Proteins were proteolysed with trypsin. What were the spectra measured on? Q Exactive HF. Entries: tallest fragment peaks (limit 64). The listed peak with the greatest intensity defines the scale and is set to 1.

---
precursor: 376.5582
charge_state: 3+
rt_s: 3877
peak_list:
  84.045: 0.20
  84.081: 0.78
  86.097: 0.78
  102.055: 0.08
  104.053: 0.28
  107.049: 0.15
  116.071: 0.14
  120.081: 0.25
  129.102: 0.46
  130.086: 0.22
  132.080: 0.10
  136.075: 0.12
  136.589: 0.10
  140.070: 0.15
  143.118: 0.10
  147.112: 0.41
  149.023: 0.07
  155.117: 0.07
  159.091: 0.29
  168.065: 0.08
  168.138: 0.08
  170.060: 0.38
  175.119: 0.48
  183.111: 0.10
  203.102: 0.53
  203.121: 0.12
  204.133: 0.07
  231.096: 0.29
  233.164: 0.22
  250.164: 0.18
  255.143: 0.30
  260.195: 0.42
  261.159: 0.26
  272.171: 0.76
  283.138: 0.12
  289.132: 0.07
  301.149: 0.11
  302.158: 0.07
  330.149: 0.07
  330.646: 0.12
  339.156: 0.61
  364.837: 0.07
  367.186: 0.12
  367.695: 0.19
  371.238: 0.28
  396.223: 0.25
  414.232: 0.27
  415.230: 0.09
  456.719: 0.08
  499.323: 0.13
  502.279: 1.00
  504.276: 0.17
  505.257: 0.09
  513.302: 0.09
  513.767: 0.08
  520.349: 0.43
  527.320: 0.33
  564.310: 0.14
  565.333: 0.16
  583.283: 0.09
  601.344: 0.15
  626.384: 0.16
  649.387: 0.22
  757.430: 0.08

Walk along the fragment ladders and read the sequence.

Precursor neutral mass is 1126.653 Da (m/z 376.5582, charge state 3+).

y series, C-terminal end first, starting from the mass of water plus a proton (19.018):
y1 175.119: +156.101 = R
y2 272.171: +97.052 = P
y3 371.238: +99.067 = V
y4 502.279: +131.041 = M
y5 601.344: +99.065 = V
From the final y ion to the full peptide (MH+): 526.32 = residues left unassigned

The b ladder begins at 1.007 (a proton) and is read from the N-terminus:
b 301.149: +300.142 = a gap, perhaps H + Y, or N + W
b 414.232: +113.083 = L/I
b 527.320: +113.088 = L/I
b 626.384: +99.064 = V
b 757.430: +131.046 = M
Taking water and the last b ion from MH+ leaves 352.22 = residues left unassigned

What the steps support is [300.142]LLVMVPR; they leave the rest open. Leu and Ile weigh the same, so both are written L.

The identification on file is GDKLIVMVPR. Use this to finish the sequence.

Gap 300.142 -> GDK (300.143)
Its calculated mass is 1126.653 Da, and the precursor gives 1126.653.

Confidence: firm
Fragment annotation: 84.081 (imm. K-NH3) | 86.097 (imm. L/I) | 104.053 (imm. M) | 136.589 (y2++) | 175.119 (y1) | 255.143 (y2-NH3) | 272.171 (y2) | 283.138 (b3-H2O) | 301.149 (b3) | 371.238 (y3) | 396.223 (b4-H2O) | 414.232 (b4) | 499.323 (a5) | 502.279 (y4) | 527.320 (b5) | 601.344 (y5) | 626.384 (b6) | 757.430 (b7)